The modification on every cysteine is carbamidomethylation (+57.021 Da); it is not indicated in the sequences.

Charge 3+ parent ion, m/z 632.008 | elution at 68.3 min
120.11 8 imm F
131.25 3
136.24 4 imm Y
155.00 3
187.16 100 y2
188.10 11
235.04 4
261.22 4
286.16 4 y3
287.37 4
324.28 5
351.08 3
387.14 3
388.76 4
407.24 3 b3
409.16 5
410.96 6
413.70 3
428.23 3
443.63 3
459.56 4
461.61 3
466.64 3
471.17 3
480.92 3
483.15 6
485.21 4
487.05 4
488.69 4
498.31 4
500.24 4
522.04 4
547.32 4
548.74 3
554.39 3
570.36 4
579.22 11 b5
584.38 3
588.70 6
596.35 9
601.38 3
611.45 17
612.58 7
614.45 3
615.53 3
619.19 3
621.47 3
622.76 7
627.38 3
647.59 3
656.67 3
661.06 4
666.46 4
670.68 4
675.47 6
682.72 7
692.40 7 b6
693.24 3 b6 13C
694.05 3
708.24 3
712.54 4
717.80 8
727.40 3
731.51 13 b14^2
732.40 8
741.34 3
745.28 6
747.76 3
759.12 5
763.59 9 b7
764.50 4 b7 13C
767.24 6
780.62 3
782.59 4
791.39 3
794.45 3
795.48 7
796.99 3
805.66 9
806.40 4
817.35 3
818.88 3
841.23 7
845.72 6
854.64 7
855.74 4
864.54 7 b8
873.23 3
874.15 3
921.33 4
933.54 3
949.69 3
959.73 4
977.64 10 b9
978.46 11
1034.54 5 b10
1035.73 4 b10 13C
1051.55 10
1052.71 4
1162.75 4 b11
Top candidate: RYSGDLATLGKGELFVPA (99%)
Elemental formula: C86H136N22O26; Calculated mass: 1892.9996 Da; Explained intensity: 34%; Cleavages seen: 11 of 17; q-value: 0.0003; From protein: Formylmethanofuran dehydrogenase subunit C (Mext_1824, A0ABF7PFK3); Residues: 248-265; Protein's organism: Methylorubrum extorquens; Measured neutral mass: 1893.002 Da; Order not fixed by the main ion series: R1-S3, G4-D5, G12-L14, P17-A18

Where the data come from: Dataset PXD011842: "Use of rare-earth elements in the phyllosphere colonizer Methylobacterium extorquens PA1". Material from Methylorubrum extorquens PA1 was analysed. The sample: strain: PA1; material: bacterial cells. Digestion of the proteins employed trypsin. Run on Orbitrap Fusion, fragmented with HCD. Fragments were measured at unit resolution, so match them within 0.5 m/z.